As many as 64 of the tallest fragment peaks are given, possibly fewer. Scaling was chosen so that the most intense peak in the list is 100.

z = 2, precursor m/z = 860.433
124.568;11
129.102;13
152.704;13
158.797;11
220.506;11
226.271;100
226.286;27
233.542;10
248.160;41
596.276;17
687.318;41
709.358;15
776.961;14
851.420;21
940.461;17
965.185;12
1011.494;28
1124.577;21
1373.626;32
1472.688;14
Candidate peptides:
* KGDASHLATTEFDVTK (confidence 0.90)
Mods: none
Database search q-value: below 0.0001
Neutral mass: 1718.851 Da
Stretches of unproven order: K1-H6, T9-D13, T15-K16
Interpreted peaks:
b13²⁺	687.318
y2	248.160
b13	1373.626
y9	1011.494
y10	1124.577
prec-H2O²⁺	851.420
y8	940.461
b6	596.276
b7	709.358
b14	1472.688
y1-H2O	129.102

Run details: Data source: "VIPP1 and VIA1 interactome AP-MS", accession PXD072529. Species in the dataset: Synechocystis sp. PCC 6803 and Chlamydomonas reinhardtii. Digestion was done with trypsin. The method of fragmentation was HCD.